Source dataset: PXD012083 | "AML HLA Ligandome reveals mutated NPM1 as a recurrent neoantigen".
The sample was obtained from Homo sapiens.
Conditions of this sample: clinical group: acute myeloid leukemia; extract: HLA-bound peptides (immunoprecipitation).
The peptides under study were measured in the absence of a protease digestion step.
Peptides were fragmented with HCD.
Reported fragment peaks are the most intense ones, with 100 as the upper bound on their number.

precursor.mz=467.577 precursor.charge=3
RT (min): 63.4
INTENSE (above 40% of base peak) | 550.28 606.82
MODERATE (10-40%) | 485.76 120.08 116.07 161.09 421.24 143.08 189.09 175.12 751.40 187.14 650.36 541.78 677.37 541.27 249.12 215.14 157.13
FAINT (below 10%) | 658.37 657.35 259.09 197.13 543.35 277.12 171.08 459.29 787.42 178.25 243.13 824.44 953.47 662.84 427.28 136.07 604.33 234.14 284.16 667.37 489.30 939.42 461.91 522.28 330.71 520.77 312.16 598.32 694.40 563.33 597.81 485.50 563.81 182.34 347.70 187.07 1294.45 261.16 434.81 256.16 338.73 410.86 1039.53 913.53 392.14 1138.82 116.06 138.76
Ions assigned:
175.12  y1+
694.40  y5+
347.70  y5++
421.24  y6++
485.76  y7++
550.28  y8++
606.82  y9++
657.35  y10++
189.09  b2+
427.28  y3-NH3+
677.37  y5-NH3+
824.44  y6-NH3+
541.27  y8-H2O++
171.08  b2-H2O+
284.16  b3-H2O+
939.42  b8-H2O+
161.09  a2+
461.91  prec-NH3+++
187.14  internal TI-CO
197.13  internal TI-H2O
215.14  internal TI
243.13  internal IE
249.12  internal EF-CO
259.09  internal EE
277.12  internal EF
120.08  imm F
136.07  imm Y
541.78  y8-H2O++ isotope
Peptide: STIEEFSYIRR [high, 99%]
Matched intensity: 68%
Bonds covered: 7 of 10
Source protein: INO80 complex subunit C (INO80C, Q6PI98)
Location: 162-172